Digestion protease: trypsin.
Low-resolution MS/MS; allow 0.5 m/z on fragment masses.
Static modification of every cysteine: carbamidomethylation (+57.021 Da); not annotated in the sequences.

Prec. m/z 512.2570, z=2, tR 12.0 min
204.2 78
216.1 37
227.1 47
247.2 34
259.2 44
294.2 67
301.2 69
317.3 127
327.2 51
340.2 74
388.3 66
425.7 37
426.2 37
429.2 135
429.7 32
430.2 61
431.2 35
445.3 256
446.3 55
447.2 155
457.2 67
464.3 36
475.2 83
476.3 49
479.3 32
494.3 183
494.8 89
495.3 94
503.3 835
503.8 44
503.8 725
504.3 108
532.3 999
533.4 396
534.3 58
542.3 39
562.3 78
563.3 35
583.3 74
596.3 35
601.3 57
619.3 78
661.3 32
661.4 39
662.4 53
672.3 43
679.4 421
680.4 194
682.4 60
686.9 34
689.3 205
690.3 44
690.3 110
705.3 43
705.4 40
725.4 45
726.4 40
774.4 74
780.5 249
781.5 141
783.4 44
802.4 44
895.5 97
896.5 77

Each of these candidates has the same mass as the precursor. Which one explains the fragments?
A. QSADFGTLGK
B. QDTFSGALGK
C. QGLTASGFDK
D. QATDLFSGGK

B: QDTFSGALGK. How many b and y ions match? 5 for A, 9 for B, 2 for C and 4 for D.

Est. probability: 99%
Assignments:
m/z 204.2: y2+
m/z 216.1: a2+
m/z 227.1: b2-NH3+
m/z 317.3: y3+
m/z 327.2: b3-H2O+
m/z 340.2: y7++
m/z 388.3: y4+
m/z 445.3: y5+
m/z 446.3: y5+ 13C
m/z 464.3: a4+
m/z 475.2: b4-NH3+
m/z 503.3: parent-H2O++
m/z 532.3: y6+
m/z 533.4: y6+ 13C
m/z 562.3: b5-NH3+
m/z 563.3: b5-NH3+ 13C
m/z 619.3: b6-NH3+
m/z 661.4: y7-H2O+
m/z 662.4: y7-NH3+
m/z 679.4: y7+
m/z 680.4: y7+ 13C
m/z 689.3: b7-H2O+
m/z 780.5: y8+
m/z 781.5: y8+ 13C
m/z 802.4: b8-H2O+
m/z 895.5: y9+